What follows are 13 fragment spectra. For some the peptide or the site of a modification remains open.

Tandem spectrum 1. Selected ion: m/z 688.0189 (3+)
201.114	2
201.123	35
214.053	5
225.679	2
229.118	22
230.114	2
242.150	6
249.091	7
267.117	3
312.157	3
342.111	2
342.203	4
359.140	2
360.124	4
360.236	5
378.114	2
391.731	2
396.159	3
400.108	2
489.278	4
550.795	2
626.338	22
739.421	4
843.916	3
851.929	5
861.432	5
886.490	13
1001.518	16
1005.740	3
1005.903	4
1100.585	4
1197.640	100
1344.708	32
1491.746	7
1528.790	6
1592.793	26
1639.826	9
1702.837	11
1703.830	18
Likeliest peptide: DLLQTM(+15.99)FPVDFIHEGKR
Confidence in the match: 99%
Could also be: none close
Modified residues: oxidation on M6
Chemical formula: C93H144N24O27S
Monoisotopic mass: 2061.0353 Da
Labelled peaks:
* 360.236 = y3 +GKR
* 489.278 = y4 +E
* 626.338 = y5 +H
* 739.421 = y6 +I
* 886.490 = y7 +F
* 1001.518 = y8 +D
* 1100.585 = y9 +V
* 550.795 = y9^2
* 1197.640 = y10 +P
* 1344.708 = y11 +F
* 1491.746 = y12 +M(+15.99)
* 1592.793 = y13 +T
* 229.118 = b2 +DL
* 342.203 = b3 +L
* 1528.790 = y13-CH4SO
* 1703.830 = y14-NH3
* 851.929 = y14-H2O^2
* 201.123 = a2
* 230.114 = internal-QT
* 242.150 = internal-LQ
* 249.091 = internal-TM(+15.99)
* 312.157 = internal-PVD
* 396.159 = internal-TM(+15.99)F

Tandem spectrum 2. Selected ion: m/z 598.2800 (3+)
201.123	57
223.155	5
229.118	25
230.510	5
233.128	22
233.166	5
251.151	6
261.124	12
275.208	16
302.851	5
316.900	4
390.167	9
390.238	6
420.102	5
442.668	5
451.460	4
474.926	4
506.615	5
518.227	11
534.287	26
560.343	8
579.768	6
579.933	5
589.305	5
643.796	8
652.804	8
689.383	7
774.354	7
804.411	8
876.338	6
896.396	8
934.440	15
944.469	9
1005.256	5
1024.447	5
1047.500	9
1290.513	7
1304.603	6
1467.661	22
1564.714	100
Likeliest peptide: VEPYEQNEDEGLDKK
Confidence in the match: 99%
Could also be: none close
Modified residues: none
Chemical formula: C76H117N19O31
Monoisotopic mass: 1791.8163 Da
Labelled peaks:
* 275.208 = y2 +KK
* 390.238 = y3 +D
* 560.343 = y5 +GL
* 689.383 = y6 +E
* 804.411 = y7 +D
* 1047.500 = y9 +NE
* 1304.603 = y11 +EQ
* 652.804 = y11^2
* 1467.661 = y12 +Y
* 1564.714 = y13 +P
* 229.118 = b2 +VE
* 1290.513 = b11
* 579.768 = y10-NH3^2
* 643.796 = y11-H2O^2
* 774.354 = y13-NH3^2
* 201.123 = a2
* 233.128 = internal-PY-CO
* 261.124 = internal-PY
* 390.167 = internal-EPY
* 518.227 = internal-PYEQ

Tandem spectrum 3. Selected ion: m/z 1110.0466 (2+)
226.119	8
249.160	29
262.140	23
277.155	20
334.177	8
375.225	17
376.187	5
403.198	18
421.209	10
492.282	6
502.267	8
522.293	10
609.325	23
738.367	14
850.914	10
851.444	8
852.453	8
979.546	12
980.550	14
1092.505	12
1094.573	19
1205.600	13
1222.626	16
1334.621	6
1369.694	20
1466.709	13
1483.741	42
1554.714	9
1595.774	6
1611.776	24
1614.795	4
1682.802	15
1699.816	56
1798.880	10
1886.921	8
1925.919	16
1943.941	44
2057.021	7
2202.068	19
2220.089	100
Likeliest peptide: YLGSVSENFQDKLESFLDK
Confidence in the match: 99%
Could also be: none close
Modified residues: none
Chemical formula: C100H151N23O34
Monoisotopic mass: 2218.0794 Da
Labelled peaks:
* 262.140 = y2 +DK
* 375.225 = y3 +L
* 522.293 = y4 +F
* 609.325 = y5 +S
* 738.367 = y6 +E
* 851.444 = y7 +L
* 979.546 = y8 +K
* 1094.573 = y9 +D
* 1222.626 = y10 +Q
* 1369.694 = y11 +F
* 1483.741 = y12 +N
* 1699.816 = y14 +SE
* 1798.880 = y15 +V
* 277.155 = b2 +YL
* 334.177 = b3 +G
* 421.209 = b4 +S
* 1205.600 = y10-NH3
* 1466.709 = y12-NH3
* 1682.802 = y14-NH3
* 1925.919 = y17-NH3
* 403.198 = b4-H2O
* 502.267 = b5-H2O
* 249.160 = a2
* 376.187 = internal-FLD
* 852.453 = y7 13C
* 980.550 = y8 13C

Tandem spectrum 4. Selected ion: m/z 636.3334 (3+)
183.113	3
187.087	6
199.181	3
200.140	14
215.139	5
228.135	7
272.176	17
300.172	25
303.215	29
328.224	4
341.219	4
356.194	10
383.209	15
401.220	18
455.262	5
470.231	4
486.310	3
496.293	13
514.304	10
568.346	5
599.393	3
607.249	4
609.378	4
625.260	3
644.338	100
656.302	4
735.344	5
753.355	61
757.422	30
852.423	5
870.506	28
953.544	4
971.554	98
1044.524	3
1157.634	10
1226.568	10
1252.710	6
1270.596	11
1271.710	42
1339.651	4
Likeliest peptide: NLQVIISDATVPGEGEHK
Confidence in the match: 99%
Could also be: none close
Modified residues: none
Chemical formula: C82H135N23O29
Monoisotopic mass: 1905.9796 Da
Labelled peaks:
* 656.302 = y6
* 753.355 = y7 +P
* 852.423 = y8 +V
* 1226.568 = y12
* 1339.651 = y13 +I
* 228.135 = b2 +NL
* 356.194 = b3 +Q
* 455.262 = b4 +V
* 568.346 = b5 +I
* 735.344 = y7-H2O
* 200.140 = a2
* 341.219 = internal-LQV
* 607.249 = internal-PGEGEH

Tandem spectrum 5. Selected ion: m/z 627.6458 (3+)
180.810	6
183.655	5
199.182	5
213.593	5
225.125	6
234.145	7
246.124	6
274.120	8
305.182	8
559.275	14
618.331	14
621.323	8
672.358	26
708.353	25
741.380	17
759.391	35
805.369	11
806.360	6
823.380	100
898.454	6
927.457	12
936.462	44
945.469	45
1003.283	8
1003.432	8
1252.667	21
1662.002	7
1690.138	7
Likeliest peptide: KAEETISWLDSNTTASK
Confidence in the match: 99%
Could also be: none close
Modified residues: none
Chemical formula: C80H129N21O31
Monoisotopic mass: 1879.9163 Da
Labelled peaks:
* 234.145 = y2 +SK
* 305.182 = y3 +A
* 621.323 = y6 +NTT
* 708.353 = y7 +S
* 823.380 = y8 +D
* 936.462 = y9 +L
* 559.275 = b5
* 672.358 = b6 +I
* 759.391 = b7 +S
* 945.469 = b8 +W
* 805.369 = y8-H2O
* 806.360 = y8-NH3
* 741.380 = b7-H2O
* 927.457 = b8-H2O
* 246.124 = internal-SW-CO
* 274.120 = internal-SW

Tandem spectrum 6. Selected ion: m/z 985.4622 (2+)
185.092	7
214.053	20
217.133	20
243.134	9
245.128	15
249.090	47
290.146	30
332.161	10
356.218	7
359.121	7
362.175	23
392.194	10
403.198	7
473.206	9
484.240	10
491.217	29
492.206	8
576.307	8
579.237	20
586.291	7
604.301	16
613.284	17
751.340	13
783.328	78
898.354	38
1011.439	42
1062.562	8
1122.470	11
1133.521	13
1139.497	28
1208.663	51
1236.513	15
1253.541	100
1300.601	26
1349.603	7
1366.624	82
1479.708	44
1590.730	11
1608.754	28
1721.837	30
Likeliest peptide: TM(+15.99)LELLNQLDGFSSDDR
Confidence in the match: 99%
Could also be: none close
Modified residues: oxidation on M2
Chemical formula: C82H132N22O32S
Monoisotopic mass: 1968.9099 Da
Labelled peaks:
* 290.146 = y2 +DR
* 492.206 = y4 +SD
* 579.237 = y5 +S
* 783.328 = y7 +GF
* 898.354 = y8 +D
* 1011.439 = y9 +L
* 1139.497 = y10 +Q
* 1253.541 = y11 +N
* 1366.624 = y12 +L
* 1479.708 = y13 +L
* 1608.754 = y14 +E
* 1721.837 = y15 +L
* 249.090 = b2 +TM(+15.99)
* 362.175 = b3 +L
* 491.217 = b4 +E
* 604.301 = b5 +L
* 1122.470 = y10-NH3
* 1236.513 = y11-NH3
* 1349.603 = y12-NH3
* 1590.730 = y14-H2O
* 185.092 = b2-CH4SO
* 473.206 = b4-H2O
* 586.291 = b5-H2O
* 576.307 = a5
* 243.134 = internal-LE
* 356.218 = internal-LEL

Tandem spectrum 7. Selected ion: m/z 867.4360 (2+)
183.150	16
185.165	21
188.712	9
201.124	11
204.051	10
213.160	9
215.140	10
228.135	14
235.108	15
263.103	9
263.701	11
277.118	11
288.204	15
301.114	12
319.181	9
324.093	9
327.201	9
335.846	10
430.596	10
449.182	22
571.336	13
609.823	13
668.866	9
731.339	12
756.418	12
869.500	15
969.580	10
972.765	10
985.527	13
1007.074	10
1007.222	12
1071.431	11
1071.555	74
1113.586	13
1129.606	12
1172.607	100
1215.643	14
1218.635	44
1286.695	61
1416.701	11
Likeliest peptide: DFWLTSDINAPLWR
Confidence in the match: 99%
Could also be: none close
Modified residues: none
Chemical formula: C82H116N20O22
Monoisotopic mass: 1732.8573 Da
Labelled peaks:
* 571.336 = y4
* 756.418 = y6 +NA
* 869.500 = y7 +I
* 1071.555 = y9 +SD
* 1172.607 = y10 +T
* 263.103 = b2 +DF
* 449.182 = b3 +W
* 235.108 = a2

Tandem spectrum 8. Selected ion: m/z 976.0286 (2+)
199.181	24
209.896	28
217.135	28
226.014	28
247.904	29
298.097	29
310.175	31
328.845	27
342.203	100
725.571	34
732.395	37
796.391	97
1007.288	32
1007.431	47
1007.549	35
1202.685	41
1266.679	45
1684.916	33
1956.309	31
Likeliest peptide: LLDIETPFILPYLM(+15.99)EK
Confidence in the match: 60%
Could also be: something else 40%
Labelled peaks:
* 796.391 = y6
* 1266.679 = y10
* 342.203 = b3 +LLD
* 732.395 = y6-CH4SO
* 1202.685 = y10-CH4SO
* 199.181 = a2

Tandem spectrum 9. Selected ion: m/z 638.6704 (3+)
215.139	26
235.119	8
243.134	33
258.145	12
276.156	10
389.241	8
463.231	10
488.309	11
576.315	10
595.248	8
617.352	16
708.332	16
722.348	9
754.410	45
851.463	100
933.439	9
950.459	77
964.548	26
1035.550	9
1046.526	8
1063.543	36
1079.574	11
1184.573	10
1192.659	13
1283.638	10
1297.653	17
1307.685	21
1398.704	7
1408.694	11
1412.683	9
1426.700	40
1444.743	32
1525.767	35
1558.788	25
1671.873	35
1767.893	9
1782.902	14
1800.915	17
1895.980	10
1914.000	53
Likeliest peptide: LEINHDLDLPHEVIEK
Confidence in the match: 99%
Could also be: none close
Modified residues: none
Chemical formula: C85H136N22O28
Monoisotopic mass: 1912.9894 Da
Labelled peaks:
* 276.156 = y2 +EK
* 389.241 = y3 +I
* 488.309 = y4 +V
* 617.352 = y5 +E
* 754.410 = y6 +H
* 851.463 = y7 +P
* 964.548 = y8 +L
* 1079.574 = y9 +D
* 1192.659 = y10 +L
* 1307.685 = y11 +D
* 1444.743 = y12 +H
* 1558.788 = y13 +N
* 1671.873 = y14 +I
* 1800.915 = y15 +E
* 243.134 = b2 +LE
* 722.348 = b6
* 950.459 = b8 +LD
* 1063.543 = b9 +L
* 1297.653 = b11 +PH
* 1426.700 = b12 +E
* 1525.767 = b13 +V
* 1767.893 = b15 +IE
* 258.145 = y2-H2O
* 1782.902 = y15-H2O
* 933.439 = b8-NH3
* 1046.526 = b9-NH3
* 1408.694 = b12-H2O
* 215.139 = a2
* 1035.550 = a9
* 1398.704 = a12
* 1914.000 = prec
* 235.119 = internal-PH
* 463.231 = internal-DLPH
* 576.315 = internal-PHEVI

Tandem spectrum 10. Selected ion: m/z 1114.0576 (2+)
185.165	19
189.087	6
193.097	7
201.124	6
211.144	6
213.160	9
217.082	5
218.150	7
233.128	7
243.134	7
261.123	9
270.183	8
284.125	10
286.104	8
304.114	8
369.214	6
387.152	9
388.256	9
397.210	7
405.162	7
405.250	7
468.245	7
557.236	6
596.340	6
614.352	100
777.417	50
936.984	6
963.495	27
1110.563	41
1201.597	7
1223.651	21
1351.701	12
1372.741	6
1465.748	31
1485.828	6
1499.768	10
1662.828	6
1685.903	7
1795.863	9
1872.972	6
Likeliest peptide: VIGYDDVNQLFWYPEGIAK
Confidence in the match: 99%
Could also be: none close
Modified residues: none
Chemical formula: C106H151N23O30
Monoisotopic mass: 2226.0997 Da
Labelled peaks:
* 218.150 = y2 +AK
* 388.256 = y4 +GI
* 614.352 = y6 +PE
* 777.417 = y7 +Y
* 963.495 = y8 +W
* 1110.563 = y9 +F
* 1223.651 = y10 +L
* 1351.701 = y11 +Q
* 1465.748 = y12 +N
* 213.160 = b2 +VI
* 270.183 = b3 +G
* 201.124 = y2-NH3
* 596.340 = y6-H2O
* 1662.828 = y14-NH3
* 185.165 = a2
* 233.128 = internal-YP-CO
* 261.123 = internal-YP
* 284.125 = internal-PEG
* 397.210 = internal-PEGI
* 468.245 = internal-PEGIA

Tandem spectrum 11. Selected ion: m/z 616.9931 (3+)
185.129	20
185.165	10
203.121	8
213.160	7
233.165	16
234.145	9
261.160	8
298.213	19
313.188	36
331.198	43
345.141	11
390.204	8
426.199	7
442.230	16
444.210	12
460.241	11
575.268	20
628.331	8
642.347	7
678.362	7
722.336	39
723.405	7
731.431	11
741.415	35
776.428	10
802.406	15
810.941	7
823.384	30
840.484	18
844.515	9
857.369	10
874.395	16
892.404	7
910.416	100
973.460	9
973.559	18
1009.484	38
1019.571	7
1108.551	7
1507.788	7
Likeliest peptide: LALVTGGEVVSTFDEPSK
Confidence in the match: 99%
Could also be: none close
Modified residues: none
Chemical formula: C82H133N19O29
Monoisotopic mass: 1847.9517 Da
Labelled peaks:
* 234.145 = y2 +SK
* 331.198 = y3 +P
* 460.241 = y4 +E
* 575.268 = y5 +D
* 722.336 = y6 +F
* 823.384 = y7 +T
* 910.416 = y8 +S
* 1009.484 = y9 +V
* 1108.551 = y10 +V
* 185.129 = b2 +LA
* 298.213 = b3 +L
* 741.415 = b8
* 840.484 = b9 +V
* 313.188 = y3-H2O
* 442.230 = y4-H2O
* 892.404 = y8-H2O
* 723.405 = b8-H2O
* 185.165 = internal-LV-CO
* 213.160 = internal-LV
* 345.141 = internal-TGGE

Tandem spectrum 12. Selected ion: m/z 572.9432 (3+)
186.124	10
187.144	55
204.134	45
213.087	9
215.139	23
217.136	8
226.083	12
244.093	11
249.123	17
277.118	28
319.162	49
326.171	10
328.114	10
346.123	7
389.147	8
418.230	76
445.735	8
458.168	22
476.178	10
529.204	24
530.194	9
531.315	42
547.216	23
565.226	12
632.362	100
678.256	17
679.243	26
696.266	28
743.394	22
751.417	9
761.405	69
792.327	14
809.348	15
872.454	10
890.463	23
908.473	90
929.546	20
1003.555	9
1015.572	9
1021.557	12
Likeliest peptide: ENYSAMIFETIVDGK
Confidence in the match: 99%
Could also be: none close
Modified residues: none
Chemical formula: C76H117N17O26S
Monoisotopic mass: 1715.8076 Da
Labelled peaks:
* 204.134 = y2 +GK
* 319.162 = y3 +D
* 418.230 = y4 +V
* 531.315 = y5 +I
* 632.362 = y6 +T
* 761.405 = y7 +E
* 908.473 = y8 +F
* 1021.557 = y9 +I
* 244.093 = b2 +EN
* 565.226 = b5 +YSA
* 696.266 = b6 +M
* 809.348 = b7 +I
* 186.124 = y2-H2O
* 743.394 = y7-H2O
* 890.463 = y8-H2O
* 445.735 = y8-H2O^2
* 1003.555 = y9-H2O
* 226.083 = b2-H2O
* 389.147 = b3-H2O
* 476.178 = b4-H2O
* 547.216 = b5-H2O
* 678.256 = b6-H2O
* 679.243 = b6-NH3
* 792.327 = b7-NH3
* 187.144 = internal-TI-CO
* 215.139 = internal-TI
* 249.123 = internal-FE-CO
* 277.118 = internal-FE

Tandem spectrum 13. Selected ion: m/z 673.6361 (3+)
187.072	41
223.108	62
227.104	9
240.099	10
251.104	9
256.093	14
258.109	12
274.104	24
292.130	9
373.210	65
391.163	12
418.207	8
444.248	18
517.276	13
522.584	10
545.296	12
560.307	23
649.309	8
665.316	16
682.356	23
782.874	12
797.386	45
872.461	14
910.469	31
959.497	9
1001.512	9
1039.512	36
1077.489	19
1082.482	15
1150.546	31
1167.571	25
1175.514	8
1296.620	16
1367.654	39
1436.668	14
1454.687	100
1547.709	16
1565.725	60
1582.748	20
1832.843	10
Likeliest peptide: GESYQSAEQEIDHTAPEK
Confidence in the match: 99%
Could also be: none close
Modified residues: none
Chemical formula: C84H127N23O35
Monoisotopic mass: 2017.8865 Da
Labelled peaks:
* 373.210 = y3 +PEK
* 444.248 = y4 +A
* 545.296 = y5 +T
* 682.356 = y6 +H
* 797.386 = y7 +D
* 910.469 = y8 +I
* 1039.512 = y9 +E
* 1167.571 = y10 +Q
* 1296.620 = y11 +E
* 1367.654 = y12 +A
* 1454.687 = y13 +S
* 1582.748 = y14 +Q
* 1832.843 = y16 +SY
* 187.072 = b2 +GE
* 274.104 = b3 +S
* 1150.546 = y10-NH3
* 1436.668 = y13-H2O
* 1565.725 = y14-NH3
* 782.874 = y14-H2O^2
* 256.093 = b3-H2O
* 223.108 = internal-SY-CO
* 227.104 = internal-PE
* 240.099 = internal-EQ-H2O
* 251.104 = internal-SY
* 258.109 = internal-EQ
* 292.130 = internal-YQ

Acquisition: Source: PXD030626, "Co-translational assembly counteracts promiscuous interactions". Species: Saccharomyces cerevisiae. The proteins were cleaved with trypsin. Acquisition instrument: Orbitrap Fusion Lumos. Peaks come from MaxQuant's processed lists, in which most multiply charged fragments are given as 1+.